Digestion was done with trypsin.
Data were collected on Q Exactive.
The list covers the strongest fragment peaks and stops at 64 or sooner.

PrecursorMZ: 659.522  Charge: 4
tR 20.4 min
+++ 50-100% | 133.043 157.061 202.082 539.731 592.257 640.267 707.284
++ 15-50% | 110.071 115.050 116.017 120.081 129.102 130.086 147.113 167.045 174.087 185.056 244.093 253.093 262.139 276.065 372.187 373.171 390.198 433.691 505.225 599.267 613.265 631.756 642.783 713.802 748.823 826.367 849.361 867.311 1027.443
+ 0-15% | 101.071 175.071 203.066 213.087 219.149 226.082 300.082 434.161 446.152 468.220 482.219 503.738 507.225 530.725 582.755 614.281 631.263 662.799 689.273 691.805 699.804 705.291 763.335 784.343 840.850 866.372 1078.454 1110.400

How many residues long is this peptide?
It has 23 residues.

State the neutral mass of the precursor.
In daltons, 2634.059, from (m/z − 1.00728) × 4.

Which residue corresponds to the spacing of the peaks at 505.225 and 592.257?
The spacing comes out at 87.032. That corresponds to serine (S), residue mass 87.032.

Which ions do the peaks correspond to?
101.071 → imm(Q)
110.071 → imm(H)
120.081 → imm(F)
129.102 → y1-H2O
130.086 → y1-NH3
133.043 → imm(C(cam))
147.113 → y1
174.087 → a2
175.071 → DS-CO internal
185.056 → b2-NH3
202.082 → b2
203.066 → DS internal
213.087 → PD internal
244.093 → DQ internal
253.093 → DH internal
262.139 → y2
276.065 → C[+57.0215]D internal
372.187 → y3-H2O
373.171 → y3-NH3
390.198 → y3
434.161 → y7 2+
446.152 → DSDQ internal
505.225 → y4
582.755 → b10 2+
592.257 → y5
631.263 → b11-H2O 2+
631.756 → b11-NH3 2+
640.267 → b11 2+
689.273 → y6-H2O
705.291 → b12-NH3 2+
707.284 → y6
713.802 → b12 2+
763.335 → b13 2+
840.850 → b15-NH3 2+
849.361 → b15 2+
867.311 → y7
1027.443 → b9
1110.400 → y10

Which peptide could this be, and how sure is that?
SNPDQRDVDHDFVGDAC[+57.0215]DSDQDK - 99%

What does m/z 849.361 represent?
The signal at m/z 849.361 is annotated b15 2+: the first 15 residues (SNPDQRDVDHDFVGD), charge 2+.

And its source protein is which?
Cartilage oligomeric matrix protein (COMP, F6U3D3), residues 418 to 440.

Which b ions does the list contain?
b2, b9, b10, b11, b12, b13 and b15.